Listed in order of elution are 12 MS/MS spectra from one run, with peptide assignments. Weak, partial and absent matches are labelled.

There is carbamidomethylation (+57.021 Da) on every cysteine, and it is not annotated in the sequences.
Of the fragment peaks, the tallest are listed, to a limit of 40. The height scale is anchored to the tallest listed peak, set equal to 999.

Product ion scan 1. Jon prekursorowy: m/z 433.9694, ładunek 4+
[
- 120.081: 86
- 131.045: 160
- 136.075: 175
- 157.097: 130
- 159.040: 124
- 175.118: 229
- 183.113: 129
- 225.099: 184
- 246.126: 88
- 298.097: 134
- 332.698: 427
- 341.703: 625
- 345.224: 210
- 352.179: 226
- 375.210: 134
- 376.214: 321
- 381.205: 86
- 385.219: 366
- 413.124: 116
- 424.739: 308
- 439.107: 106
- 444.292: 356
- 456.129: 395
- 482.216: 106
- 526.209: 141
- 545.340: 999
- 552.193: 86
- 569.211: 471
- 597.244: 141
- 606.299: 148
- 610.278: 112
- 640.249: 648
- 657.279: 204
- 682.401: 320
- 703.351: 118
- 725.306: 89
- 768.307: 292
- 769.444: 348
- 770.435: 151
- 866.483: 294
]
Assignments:
y1+: 175.118
y3+: 345.224
y4+: 444.292
y5+: 545.340
y6+: 682.401
y6++: 341.703
y7++: 385.219
y8+: 866.483
b1+: 159.040
b3+: 456.129
b4+: 569.211
b5+: 640.249
b6+: 768.307
y6-H2O++: 332.698
y7-H2O++: 376.214
y8-H2O++: 424.739
a1+: 131.045
internal SH: 225.099
internal CH: 298.097
internal CHLA: 482.216
Proposed peptide: (carb)-DCHLAQVPSHTVVAR - highly likely

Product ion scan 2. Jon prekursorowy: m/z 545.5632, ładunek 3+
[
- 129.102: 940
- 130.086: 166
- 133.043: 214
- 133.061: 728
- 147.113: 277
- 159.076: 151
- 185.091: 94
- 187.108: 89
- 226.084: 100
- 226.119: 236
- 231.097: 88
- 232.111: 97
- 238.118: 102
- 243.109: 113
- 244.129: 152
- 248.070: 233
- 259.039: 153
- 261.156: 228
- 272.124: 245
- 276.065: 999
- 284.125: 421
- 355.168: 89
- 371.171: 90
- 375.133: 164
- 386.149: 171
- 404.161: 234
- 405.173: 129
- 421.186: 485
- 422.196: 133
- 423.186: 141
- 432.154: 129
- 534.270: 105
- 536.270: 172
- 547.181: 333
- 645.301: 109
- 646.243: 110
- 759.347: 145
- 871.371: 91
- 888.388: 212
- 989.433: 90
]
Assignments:
y1+: 147.113
y2+: 261.156
y3+: 421.186
y4+: 534.270
y6+: 759.347
y7+: 888.388
y8+: 989.433
b2+: 276.065
b3+: 375.133
b4+: 432.154
b5+: 547.181
b6+: 646.243
y1-H2O+: 129.102
y1-NH3+: 130.086
y2-NH3+: 244.129
y3-NH3+: 404.161
y5-NH3+: 645.301
a2+: 248.070
internal N(-nh3)Q: 226.084
internal TE: 231.097
internal VGD: 272.124
immonium C(cam): 133.043
Proposed peptide: DCVGDVTEN(-nh3)QICNK - about even or DCVGDVTENQ(-nh3)ICNK - less likely
The doubt is over which residue is modified.

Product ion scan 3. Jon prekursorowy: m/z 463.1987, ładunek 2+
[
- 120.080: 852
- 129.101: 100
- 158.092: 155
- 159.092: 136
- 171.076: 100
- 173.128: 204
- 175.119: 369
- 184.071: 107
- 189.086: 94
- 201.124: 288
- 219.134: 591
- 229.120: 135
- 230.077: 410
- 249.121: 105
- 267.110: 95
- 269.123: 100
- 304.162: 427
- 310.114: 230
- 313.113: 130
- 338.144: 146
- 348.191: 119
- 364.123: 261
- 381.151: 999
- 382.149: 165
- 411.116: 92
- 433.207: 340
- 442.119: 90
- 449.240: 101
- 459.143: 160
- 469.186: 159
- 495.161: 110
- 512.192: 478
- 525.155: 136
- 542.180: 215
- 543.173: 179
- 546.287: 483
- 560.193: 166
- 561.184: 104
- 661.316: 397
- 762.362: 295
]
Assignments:
y2+: 219.134
b2+: 230.077
b4+: 459.143
b5+: 560.193
y2-H2O+: 201.124
y3-H2O+: 348.191
y4-H2O+: 449.240
b4-NH3+: 442.119
b5-H2O+: 542.180
b5-NH3+: 543.173
immonium F: 120.080
Proposed peptide: NDNDTFTV - almost certain

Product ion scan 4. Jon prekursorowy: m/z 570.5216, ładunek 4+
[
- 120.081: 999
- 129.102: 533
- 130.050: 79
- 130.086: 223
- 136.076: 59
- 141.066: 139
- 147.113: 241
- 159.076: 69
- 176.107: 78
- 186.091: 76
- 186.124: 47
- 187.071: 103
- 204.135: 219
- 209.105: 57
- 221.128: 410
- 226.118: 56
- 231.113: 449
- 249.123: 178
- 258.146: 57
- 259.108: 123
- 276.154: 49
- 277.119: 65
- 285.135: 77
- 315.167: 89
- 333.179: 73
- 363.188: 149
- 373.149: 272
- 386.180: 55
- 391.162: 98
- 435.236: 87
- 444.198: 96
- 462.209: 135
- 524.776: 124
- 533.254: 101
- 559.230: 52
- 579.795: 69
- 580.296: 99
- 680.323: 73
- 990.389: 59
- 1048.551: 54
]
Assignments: none made
Proposed peptide: unidentified

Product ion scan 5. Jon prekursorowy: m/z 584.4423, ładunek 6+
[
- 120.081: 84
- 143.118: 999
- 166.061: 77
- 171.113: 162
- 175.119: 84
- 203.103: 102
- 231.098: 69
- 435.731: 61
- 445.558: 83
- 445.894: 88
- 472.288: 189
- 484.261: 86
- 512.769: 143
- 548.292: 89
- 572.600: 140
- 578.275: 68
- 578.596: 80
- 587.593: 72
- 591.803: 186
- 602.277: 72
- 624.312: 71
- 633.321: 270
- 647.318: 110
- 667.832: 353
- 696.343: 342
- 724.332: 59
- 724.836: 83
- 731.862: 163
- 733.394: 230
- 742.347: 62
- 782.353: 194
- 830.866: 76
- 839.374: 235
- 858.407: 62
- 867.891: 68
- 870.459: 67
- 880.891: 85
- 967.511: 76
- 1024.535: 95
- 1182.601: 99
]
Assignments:
y1+: 175.119
y4+: 472.288
y6+: 733.394
y7+: 870.459
y7++: 435.731
y8+: 967.511
y8++: 484.261
y9+: 1024.535
y9++: 512.769
y10++: 548.292
y11+: 1182.601
y11++: 591.803
y12++: 633.321
b2+: 171.113
y12-H2O++: 624.312
b16-H2O++: 858.407
a2+: 143.118
internal TE-CO: 203.103
internal TE: 231.098
immonium F: 120.081
Proposed peptide: GLTEGLHGFHVHEFGDNTAGCT(-h2o)SAGPHFNPLSR - less likely or GLT(-h2o)EGLHGFHVHEFGDNTAGCTSAGPHFNPLSR - less likely or GLTEGLHGFHVHEFGD(-h2o)NTAGCTSAGPHFNPLSR - less likely
The doubt is over which residue is modified.

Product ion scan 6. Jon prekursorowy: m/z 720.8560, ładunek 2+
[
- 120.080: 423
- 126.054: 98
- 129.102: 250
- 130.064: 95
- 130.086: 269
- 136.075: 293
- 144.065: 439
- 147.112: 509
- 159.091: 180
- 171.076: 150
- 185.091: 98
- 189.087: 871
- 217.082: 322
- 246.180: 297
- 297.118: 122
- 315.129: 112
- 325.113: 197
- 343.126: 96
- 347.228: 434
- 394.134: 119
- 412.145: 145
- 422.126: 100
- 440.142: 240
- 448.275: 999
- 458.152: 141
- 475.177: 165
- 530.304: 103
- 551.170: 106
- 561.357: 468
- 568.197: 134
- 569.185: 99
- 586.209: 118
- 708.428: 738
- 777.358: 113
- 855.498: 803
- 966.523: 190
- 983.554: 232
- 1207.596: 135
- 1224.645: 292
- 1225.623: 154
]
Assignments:
y1+: 147.112
y2+: 246.180
y3+: 347.228
y4+: 448.275
y5+: 561.357
y6+: 708.428
y7+: 855.498
y8+: 983.554
b2+: 217.082
b5+: 458.152
b6+: 586.209
y1-H2O+: 129.102
y1-NH3+: 130.086
y8-NH3+: 966.523
y11-NH3+: 1207.596
b5-H2O+: 440.142
b6-H2O+: 568.197
b6-NH3+: 569.185
a2+: 189.087
internal TN(-nh3)GS: 343.126
immonium F: 120.080
Proposed peptide: DTN(-nh3)GSQFFITTVK - more likely than not

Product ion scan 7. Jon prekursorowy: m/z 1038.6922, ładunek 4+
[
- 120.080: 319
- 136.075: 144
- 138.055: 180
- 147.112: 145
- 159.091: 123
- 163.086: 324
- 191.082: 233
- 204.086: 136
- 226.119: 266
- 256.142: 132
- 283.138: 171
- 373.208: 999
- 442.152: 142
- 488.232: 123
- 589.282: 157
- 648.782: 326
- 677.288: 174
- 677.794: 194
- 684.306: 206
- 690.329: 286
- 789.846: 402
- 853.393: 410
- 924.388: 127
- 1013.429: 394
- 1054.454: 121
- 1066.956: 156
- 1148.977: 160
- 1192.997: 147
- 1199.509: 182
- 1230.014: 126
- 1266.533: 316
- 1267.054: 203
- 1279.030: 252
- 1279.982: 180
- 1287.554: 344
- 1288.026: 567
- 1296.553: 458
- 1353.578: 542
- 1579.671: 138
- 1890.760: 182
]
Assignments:
y1+: 147.112
y3+: 373.208
y4+: 488.232
y5+: 589.282
y6+: 690.329
y7+: 853.393
y8+: 1013.429
y9+: 1199.509
y10+: 1296.553
y10++: 648.782
y11+: 1353.578
y11++: 677.288
y13++: 789.846
b1+: 191.082
b6+: 684.306
b10+: 1054.454
b18++: 1066.956
b21++: 1230.014
b22-NH3++: 1279.030
a1+: 163.086
internal PQ: 226.119
internal PQG: 283.138
immonium F: 120.080
immonium Y: 136.075
immonium W: 159.091
y11++ M+1: 677.794
Proposed peptide: (carb)-FSPATHPSEGLEENYCRNPDNDPQGPWCYTTDPEK - about even

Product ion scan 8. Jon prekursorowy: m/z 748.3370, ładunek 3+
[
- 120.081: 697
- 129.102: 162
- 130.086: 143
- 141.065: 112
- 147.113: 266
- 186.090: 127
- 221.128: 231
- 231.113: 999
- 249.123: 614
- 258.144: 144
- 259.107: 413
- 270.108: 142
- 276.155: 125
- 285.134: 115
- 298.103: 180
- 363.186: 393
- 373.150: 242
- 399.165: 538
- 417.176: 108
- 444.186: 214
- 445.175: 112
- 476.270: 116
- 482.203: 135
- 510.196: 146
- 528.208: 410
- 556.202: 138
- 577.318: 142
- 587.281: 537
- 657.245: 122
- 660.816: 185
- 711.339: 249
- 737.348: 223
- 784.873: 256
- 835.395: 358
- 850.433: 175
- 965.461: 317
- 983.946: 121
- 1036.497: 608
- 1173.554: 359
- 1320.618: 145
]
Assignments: none made
Proposed peptide: no peptide assigned

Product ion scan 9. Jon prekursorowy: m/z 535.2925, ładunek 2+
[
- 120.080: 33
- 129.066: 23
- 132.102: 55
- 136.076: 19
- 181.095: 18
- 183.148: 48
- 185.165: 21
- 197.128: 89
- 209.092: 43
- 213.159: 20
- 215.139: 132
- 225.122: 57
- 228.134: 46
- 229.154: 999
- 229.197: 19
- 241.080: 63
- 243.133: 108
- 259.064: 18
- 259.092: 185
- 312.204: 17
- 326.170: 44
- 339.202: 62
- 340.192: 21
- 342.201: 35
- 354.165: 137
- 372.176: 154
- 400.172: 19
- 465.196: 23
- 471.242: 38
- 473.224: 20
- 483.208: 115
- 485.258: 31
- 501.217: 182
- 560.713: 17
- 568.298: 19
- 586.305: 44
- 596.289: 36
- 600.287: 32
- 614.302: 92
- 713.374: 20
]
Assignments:
y1+: 132.102
y2+: 229.154
b2+: 243.133
b3+: 372.176
b4+: 501.217
b5+: 614.302
b6+: 713.374
y3-H2O+: 339.202
b2-H2O+: 225.122
b3-H2O+: 354.165
b4-H2O+: 483.208
b5-H2O+: 596.289
a2+: 215.139
a4+: 473.224
a5+: 586.305
internal IV-CO: 185.165
internal IV: 213.159
internal VQ: 228.134
internal EE-H2O: 241.080
internal EE: 259.092
internal EIV: 342.201
internal EEIV: 471.242
internal LEEI: 485.258
Proposed peptide: ELEEIVQPI - almost certain

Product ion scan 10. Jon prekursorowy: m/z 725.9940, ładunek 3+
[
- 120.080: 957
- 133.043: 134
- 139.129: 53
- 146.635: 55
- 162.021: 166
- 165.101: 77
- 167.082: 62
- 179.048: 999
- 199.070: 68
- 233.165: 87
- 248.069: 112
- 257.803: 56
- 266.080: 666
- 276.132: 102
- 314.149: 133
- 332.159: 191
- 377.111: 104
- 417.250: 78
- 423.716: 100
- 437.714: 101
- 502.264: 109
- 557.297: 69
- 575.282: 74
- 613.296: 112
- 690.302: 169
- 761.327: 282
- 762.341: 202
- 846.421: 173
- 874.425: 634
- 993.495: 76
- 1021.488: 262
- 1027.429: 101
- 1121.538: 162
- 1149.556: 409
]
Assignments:
y1+: 179.048
y2+: 266.080
y9+: 1027.429
b5+: 690.302
b6+: 761.327
b7+: 874.425
b7++: 437.714
b8+: 1021.488
b9+: 1149.556
b9++: 575.282
y2-H2O+: 248.069
y3-H2O+: 377.111
a8+: 993.495
internal FQ: 276.132
internal PSF-H2O: 314.149
internal PSF: 332.159
internal PSFLG: 502.264
immonium F: 120.080
immonium C(cam): 133.043
Proposed peptide: FRCPEALFQPSFLGMESC - highly likely

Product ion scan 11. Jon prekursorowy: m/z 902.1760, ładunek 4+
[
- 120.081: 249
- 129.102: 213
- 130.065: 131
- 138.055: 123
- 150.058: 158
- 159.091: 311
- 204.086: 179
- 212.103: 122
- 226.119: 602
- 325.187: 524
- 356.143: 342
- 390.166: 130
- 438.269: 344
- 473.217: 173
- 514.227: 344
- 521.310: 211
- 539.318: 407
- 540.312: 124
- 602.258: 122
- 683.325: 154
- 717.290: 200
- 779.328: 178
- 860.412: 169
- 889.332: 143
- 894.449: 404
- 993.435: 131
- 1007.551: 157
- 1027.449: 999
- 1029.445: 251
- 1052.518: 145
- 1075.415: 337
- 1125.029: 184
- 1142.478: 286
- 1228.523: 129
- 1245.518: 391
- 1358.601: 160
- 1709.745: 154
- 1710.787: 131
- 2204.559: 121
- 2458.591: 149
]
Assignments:
y1+: 150.058
y4+: 473.217
y5+: 602.258
y6+: 717.290
y9+: 1027.449
y9++: 514.227
y10+: 1142.478
y15+: 1709.745
b8+: 889.332
b9+: 1075.415
b11+: 1245.518
b12+: 1358.601
internal PQV: 325.187
internal PEE: 356.143
internal IPQV: 438.269
internal PQVIT: 539.318
internal PEEIVD: 683.325
immonium W: 159.091
Proposed peptide: EAMQQADDWLGIPQVITPEEIVDPNVDEHSVM - highly likely

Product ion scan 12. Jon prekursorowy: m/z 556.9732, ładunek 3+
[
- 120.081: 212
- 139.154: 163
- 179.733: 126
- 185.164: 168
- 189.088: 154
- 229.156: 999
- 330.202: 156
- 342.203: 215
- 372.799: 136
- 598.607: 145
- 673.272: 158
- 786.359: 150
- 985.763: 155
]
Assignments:
y2+: 229.156
y3+: 330.202
b6+: 673.272
b7+: 786.359
a2+: 189.088
internal DLL: 342.203
Proposed peptide: SENVQDLLLLDVTPL - highly likely

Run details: The sample under study is from Homo sapiens. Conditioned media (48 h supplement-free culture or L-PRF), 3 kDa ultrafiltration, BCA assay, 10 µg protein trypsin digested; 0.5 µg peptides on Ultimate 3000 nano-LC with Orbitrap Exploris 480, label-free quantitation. Experimental condition: material: L-PRF conditioned medium; extract: conditioned medium, 3 kDa ultrafiltration. Peptides were produced with trypsin as the protease. Fragmentation technique: HCD.